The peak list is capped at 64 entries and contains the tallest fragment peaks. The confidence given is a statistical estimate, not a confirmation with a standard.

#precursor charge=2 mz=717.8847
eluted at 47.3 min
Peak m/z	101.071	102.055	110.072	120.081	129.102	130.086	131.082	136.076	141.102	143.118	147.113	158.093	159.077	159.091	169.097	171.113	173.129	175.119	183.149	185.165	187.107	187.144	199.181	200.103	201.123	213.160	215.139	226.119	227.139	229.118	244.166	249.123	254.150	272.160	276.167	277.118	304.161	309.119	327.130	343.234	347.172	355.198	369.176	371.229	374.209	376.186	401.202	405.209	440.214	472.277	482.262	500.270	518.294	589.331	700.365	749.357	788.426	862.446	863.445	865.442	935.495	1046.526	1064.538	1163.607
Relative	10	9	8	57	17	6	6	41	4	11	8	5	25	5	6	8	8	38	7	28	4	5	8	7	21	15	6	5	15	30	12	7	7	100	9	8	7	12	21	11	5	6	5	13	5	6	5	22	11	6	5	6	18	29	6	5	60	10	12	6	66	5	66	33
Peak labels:
175.12	y1 +R
304.16	y2 +E
405.21	y3 +T
518.29	y4 +L
589.33	y5 +A
788.43	y7 +AQ
935.50	y8 +F
1064.54	y9 +E
1163.61	y10 +V
159.08	b2 +TG
272.16	b3 +I
371.23	b4 +V
500.27	b5 +E
158.09	y1-NH3
1046.53	y9-H2O
254.15	b3-H2O
482.26	b5-H2O
700.37	b7-H2O
131.08	a2
244.17	a3
343.23	a4
472.28	a5
143.12	internal GI-CO
171.11	internal GI
185.17	internal IV-CO
187.14	internal LT-CO
200.10	internal AQ
201.12	internal VE-CO
213.16	internal IV
215.14	internal LT
229.12	internal VE
249.12	internal EF-CO
277.12	internal EF
347.17	internal FAQ
376.19	internal VEF
101.07	Q immonium
102.06	E immonium
120.08	F immonium
Proposed peptide: TGIVEFAQALTER (prob. 99%)
Modifications: none | Calculated mass: 1433.7514 Da | Precursor error: +2.4 ppm | Bonds covered: 10 of 12 | Source protein: Bifunctional purine biosynthesis protein PurH (purH, B6ENA8) | Taxon: Aliivibrio salmonicida | Residues the ladder does not order: T1-G2, A7-Q8

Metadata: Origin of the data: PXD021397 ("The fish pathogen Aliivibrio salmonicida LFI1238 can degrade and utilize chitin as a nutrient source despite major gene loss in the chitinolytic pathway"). The sample material stems from Aliivibrio salmonicida LFI1238. Cultures in minimal medium with 1% beta-chitin harvested at mid-exponential phase; supernatant, pellet and chitin-bound fractions; BugBuster lysis, TCA precipitation, short SDS-gel cleanup, in-gel trypsin digestion, C18 ZipTip; label-free LC-MS/MS on Q Exactive. Sample conditions: strain: LFI1238; medium: minimal medium with 1% beta-chitin as sole carbon source; time: mid-exponential phase. The protease here was trypsin. Instrument: Q Exactive (fragmentation by HCD).